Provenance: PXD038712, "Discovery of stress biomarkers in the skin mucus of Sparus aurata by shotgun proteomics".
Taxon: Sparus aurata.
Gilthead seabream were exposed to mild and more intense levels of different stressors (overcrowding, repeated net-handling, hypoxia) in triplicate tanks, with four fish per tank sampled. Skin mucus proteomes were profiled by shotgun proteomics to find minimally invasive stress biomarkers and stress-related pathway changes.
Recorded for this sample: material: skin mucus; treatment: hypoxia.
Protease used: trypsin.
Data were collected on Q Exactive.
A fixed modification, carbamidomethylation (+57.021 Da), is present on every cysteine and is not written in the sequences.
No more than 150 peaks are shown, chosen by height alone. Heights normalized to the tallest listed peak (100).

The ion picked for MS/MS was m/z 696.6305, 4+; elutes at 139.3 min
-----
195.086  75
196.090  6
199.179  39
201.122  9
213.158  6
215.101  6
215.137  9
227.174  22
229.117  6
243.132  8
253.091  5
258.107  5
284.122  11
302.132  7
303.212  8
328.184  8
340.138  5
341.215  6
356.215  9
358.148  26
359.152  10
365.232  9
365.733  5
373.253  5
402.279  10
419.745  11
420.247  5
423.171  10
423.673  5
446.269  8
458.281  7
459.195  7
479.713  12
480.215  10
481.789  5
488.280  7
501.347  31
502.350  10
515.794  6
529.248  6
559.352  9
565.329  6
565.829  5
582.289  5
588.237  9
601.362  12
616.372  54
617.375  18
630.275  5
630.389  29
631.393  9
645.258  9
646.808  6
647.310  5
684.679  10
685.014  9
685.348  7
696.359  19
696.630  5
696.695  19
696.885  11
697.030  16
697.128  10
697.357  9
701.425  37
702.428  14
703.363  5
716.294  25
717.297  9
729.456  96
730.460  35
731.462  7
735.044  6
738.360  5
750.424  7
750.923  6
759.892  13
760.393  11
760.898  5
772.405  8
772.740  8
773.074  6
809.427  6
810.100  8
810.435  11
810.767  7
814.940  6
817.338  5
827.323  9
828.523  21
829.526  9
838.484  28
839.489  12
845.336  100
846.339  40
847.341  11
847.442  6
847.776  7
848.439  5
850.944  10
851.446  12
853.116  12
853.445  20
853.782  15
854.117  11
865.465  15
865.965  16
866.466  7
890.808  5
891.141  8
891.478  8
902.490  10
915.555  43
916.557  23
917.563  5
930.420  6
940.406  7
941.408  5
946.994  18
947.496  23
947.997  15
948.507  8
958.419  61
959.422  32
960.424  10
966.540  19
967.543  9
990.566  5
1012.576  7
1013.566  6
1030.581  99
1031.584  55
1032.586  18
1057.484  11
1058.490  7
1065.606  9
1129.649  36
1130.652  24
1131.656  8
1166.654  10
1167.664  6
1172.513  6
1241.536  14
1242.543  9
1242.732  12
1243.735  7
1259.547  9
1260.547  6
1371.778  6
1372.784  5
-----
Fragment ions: 446.269 y4, 559.352 y5, 630.389 y6, 701.425 y7, 838.484 y8, 419.745 y8²⁺, 966.540 y9, 1065.606 y10, 1166.654 y11, 772.405 y21³⁺, 810.100 y22³⁺, 853.116 y23³⁺, 890.808 y24³⁺, 227.174 b2, 356.215 b3, 990.566 b8, 759.892 b13²⁺, 809.427 b14²⁺, 850.944 b15-H2O²⁺, 199.179 a2, 696.630 prec⁴⁺, 420.247 y8²⁺ 13C, 631.393 y6 13C, 696.885 prec⁴⁺ 13C, 702.428 y7 13C, 760.393 b13²⁺ 13C, 760.898 b13²⁺ 13C2, 772.740 y21³⁺ 13C, 773.074 y21³⁺ 13C2, 810.435 y22³⁺ 13C, 810.767 y22³⁺ 13C2, 839.489 y8 13C, 851.446 b15-H2O²⁺ 13C, 853.445 y23³⁺ 13C, 853.782 y23³⁺ 13C2, 854.117 y23³⁺ 13C3, 891.141 y24³⁺ 13C, 891.478 y24³⁺ 13C2, 967.543 y9 13C, 1167.664 y11 13C
Top hit: LLELLDRHVEEGNVTVQHAALSALR (90%)
Calculated monoisotopic mass: 2782.5090 Da; Error: -5.8 ppm; Matched intensity: 23%; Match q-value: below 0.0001; Protein match: Rap1 GTPase-GDP dissociation stimulator 1 (RAP1GDS1, A0A671UIR1); Residues: 362-386; Protein's organism: Sparus aurata; Measured neutral mass: 2782.493 Da
Probable co-eluting peptide: GHYTEGAELVDSVLDVVRK, charge 3, m/z 696.36; its peaks: 195.086 b2, 303.212 y2, 358.148 b3, 402.279 y3, 459.195 b4, 501.347 y4, 588.237 b5, 616.372 y5, 645.258 b6, 716.294 b7, 729.456 y6, 828.523 y7, 845.336 b8, 915.555 y8, 958.419 b9, 1030.581 y9, 1057.484 b10, 1129.649 y10, 1172.513 b11, 1242.732 y11, 1259.547 b12, 1371.778 y12